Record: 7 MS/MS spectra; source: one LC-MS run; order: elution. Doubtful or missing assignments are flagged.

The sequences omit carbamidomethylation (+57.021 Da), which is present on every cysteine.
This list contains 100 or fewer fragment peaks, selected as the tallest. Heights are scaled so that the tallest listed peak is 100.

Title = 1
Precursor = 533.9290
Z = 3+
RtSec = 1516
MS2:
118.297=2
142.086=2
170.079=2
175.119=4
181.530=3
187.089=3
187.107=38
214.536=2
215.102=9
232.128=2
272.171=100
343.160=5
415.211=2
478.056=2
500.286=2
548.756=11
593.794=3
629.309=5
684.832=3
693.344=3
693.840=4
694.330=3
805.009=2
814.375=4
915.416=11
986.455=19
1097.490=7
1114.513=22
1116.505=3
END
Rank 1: DVQATGRIADDADPR
Match probability: 90%
Ion assignments: 175.119 [y1]; 272.171 [y2]; 593.794 [y11^2+]; 629.309 [y12^2+]; 693.344 [y13^2+]; 215.102 [b2]; 343.160 [b3]; 684.832 [y13-NH3^2+]; 187.107 [a2]; 693.840 [y13^2+ 13C]

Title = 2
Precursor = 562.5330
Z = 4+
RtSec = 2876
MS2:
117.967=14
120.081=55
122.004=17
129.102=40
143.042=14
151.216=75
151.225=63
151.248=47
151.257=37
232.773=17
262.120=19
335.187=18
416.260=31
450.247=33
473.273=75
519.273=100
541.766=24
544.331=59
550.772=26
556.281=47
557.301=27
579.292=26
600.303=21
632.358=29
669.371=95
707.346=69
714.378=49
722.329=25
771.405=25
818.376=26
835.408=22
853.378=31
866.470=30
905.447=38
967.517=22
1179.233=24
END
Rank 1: QSEQQRETLAQLQQEFQR
Match probability: 90%
Ion assignments: 450.247 [y3]; 579.292 [y4]; 707.346 [y5]; 835.408 [y6]; 550.772 [b9^2+]; 818.376 [y6-NH3]; 541.766 [b9-H2O^2+]; 120.081 [immonium F]

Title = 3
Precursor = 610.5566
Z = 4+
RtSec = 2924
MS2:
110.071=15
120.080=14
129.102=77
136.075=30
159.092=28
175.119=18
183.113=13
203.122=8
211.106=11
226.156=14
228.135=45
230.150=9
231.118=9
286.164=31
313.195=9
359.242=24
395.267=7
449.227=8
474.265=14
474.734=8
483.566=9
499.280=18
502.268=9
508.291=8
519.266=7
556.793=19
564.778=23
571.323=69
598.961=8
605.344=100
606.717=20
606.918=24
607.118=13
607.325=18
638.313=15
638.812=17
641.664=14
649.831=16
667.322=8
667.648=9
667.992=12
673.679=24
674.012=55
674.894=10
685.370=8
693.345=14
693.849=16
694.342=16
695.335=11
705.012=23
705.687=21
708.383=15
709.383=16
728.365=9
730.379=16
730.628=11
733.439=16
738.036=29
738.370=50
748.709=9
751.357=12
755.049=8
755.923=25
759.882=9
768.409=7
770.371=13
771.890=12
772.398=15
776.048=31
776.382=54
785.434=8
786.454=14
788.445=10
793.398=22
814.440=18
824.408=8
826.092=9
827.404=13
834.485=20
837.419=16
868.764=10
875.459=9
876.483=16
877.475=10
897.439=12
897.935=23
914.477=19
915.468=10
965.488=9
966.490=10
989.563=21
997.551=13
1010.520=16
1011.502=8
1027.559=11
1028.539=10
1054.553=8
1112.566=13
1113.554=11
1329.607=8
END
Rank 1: LNVIRNDNDSWDYTKPYLGR
Match probability: 99%
Ion assignments: 175.119 [y1]; 508.291 [y4]; 605.344 [y5]; 733.439 [y6]; 834.485 [y7]; 997.551 [y8]; 499.280 [y8^2+]; 1112.566 [y9]; 556.793 [y9^2+]; 649.831 [y10^2+]; 693.345 [y11^2+]; 667.322 [y16^3+]; 705.012 [y17^3+]; 738.036 [y18^3+]; 776.048 [y19^3+]; 228.135 [b2]; 211.106 [b2-NH3]; 136.075 [immonium Y]; 159.092 [immonium W]; 693.849 [y11^2+ 13C]; 738.370 [y18^3+ 13C]; 776.382 [y19^3+ 13C]

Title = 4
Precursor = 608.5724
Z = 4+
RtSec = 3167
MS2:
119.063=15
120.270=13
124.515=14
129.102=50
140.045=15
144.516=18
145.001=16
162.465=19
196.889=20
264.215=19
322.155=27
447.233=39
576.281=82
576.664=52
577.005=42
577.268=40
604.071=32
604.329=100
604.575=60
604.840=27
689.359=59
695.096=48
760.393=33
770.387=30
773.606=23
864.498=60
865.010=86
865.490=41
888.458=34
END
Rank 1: ENLRQEIEKFQKQALEASNR
Match probability: 90%
Ion assignments: 447.233 [y4]; 576.281 [y5]; 689.359 [y6]; 760.393 [y7]; 888.458 [y8]; 770.387 [b6]; 604.071 [prec-H2O^4+]; 604.329 [prec-NH3^4+]; 604.575 [prec-NH3^4+ 13C]

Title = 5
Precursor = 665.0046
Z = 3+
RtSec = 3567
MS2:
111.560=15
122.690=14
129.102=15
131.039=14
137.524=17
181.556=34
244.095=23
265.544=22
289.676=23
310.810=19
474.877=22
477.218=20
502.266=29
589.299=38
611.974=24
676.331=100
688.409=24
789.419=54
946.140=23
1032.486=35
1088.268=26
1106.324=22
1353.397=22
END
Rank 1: EKIYQWINELSSPETR
Match probability: 90%
Ion assignments: 502.266 [y4]; 589.299 [y5]; 676.331 [y6]; 789.419 [y7]; 244.095 [NE internal]

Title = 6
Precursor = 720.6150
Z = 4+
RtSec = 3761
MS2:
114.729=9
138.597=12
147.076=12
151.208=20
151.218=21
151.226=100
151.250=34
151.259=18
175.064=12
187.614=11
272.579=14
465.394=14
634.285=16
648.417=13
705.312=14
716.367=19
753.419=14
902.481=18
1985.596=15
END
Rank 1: SSFDALKELNDTLKKQLNEASEENR
Match probability: 60%
Ion assignments: 634.285 [y5]; 705.312 [y6]; 147.076 [a2]; 716.367 [prec-NH3^4+]

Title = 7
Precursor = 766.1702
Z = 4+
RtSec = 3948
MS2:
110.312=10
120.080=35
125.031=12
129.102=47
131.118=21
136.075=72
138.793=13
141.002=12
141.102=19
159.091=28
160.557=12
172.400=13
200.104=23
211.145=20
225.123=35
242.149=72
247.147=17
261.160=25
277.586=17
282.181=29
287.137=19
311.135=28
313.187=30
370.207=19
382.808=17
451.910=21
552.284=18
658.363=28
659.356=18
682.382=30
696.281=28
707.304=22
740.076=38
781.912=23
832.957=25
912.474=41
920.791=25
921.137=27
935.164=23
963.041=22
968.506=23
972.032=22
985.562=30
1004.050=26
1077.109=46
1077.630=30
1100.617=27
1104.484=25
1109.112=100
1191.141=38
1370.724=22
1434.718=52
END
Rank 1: LQQAQLYPIAIFIKPKSIEALM(+15.99)EMNR
Match probability: 45%
Alternative assignments: LQQAQLYPIAIFIKPKSIEALMEM(+15.99)NR (45%)
Positional isomers that this scan does not fully resolve.
Ion assignments (top candidate): 696.281 [y5]; 1434.718 [y12]; 781.912 [y13^2+]; 968.506 [y16^2+]; 1004.050 [y17^2+]; 1109.112 [y19^2+]; 242.149 [b2]; 370.207 [b3]; 682.382 [b6]; 1077.109 [y19-CH4SO^2+]; 1100.617 [y19-NH3^2+]; 225.123 [b2-NH3]; 552.284 [b5-NH3]; 282.181 [PIA internal]; 313.187 [AQL internal]; 120.080 [immonium F]; 136.075 [immonium Y]

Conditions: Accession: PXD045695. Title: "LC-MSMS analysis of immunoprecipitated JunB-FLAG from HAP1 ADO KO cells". The sample was sourced from Homo sapiens. Flag-Trap immunoprecipitation of JUNB-FLAG, on-bead reduction (DTT), alkylation (chloroacetamide), overnight Arg-C digestion, C18 desalting; nanoLC (Ultimate 3000, EASY-spray) coupled to Orbitrap Eclipse, label-free DDA. Sample conditions: strain: HAP1; material: cells; genotype: ADO knockout, transfected with JUNB-FLAG plasmid; health: chronic myelogenous leukemia derived cell line; treatment: non-targeting control siRNA; dose: 25 nM siRNA; medium: IMDM; extract: JUNB-FLAG immunoprecipitation (Flag-Trap), Arg-C digest. Which instrument and fragmentation? Orbitrap Eclipse and HCD.